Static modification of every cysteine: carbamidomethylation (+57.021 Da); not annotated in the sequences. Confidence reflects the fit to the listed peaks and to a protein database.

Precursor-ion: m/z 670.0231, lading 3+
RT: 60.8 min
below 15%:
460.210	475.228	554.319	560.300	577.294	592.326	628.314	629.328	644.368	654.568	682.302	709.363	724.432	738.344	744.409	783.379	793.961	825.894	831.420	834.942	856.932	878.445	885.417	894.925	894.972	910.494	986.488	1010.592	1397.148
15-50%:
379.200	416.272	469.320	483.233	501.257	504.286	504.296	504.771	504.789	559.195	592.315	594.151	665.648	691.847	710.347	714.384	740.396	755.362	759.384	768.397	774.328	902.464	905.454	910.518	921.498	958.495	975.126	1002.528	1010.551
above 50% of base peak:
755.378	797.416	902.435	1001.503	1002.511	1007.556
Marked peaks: 755.38: b6 | 797.42: y7 | 1007.56: y9 | 902.44: b7 | 1002.51: b8 13C | 1001.50: b8 | 501.26: b8^2 | 504.79: y9^2 13C | 504.29: y9^2 | 592.32: b5 | 740.40: y6 | 379.20: b3 | 885.42: b7-NH3 | 738.34: b6-NH3 | 910.49: y8
First choice: KYSVNYFVPIGLEGFFK
Est. probability: 99%
Elemental formula: C100H142N20O24
Intensity explained: 40%
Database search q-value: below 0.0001

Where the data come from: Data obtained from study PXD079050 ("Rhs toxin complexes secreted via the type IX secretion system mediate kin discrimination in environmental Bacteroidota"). This one is from Chryseobacterium nematophagum. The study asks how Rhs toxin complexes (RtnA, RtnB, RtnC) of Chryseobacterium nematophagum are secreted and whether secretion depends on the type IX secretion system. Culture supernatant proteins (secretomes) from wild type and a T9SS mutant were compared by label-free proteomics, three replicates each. Sample details: material: culture supernatant (secreted proteins); genotype: wild type; time: overnight culture; extract: TCA precipitation. Cleaved with trypsin. Instrument = timsTOF HT.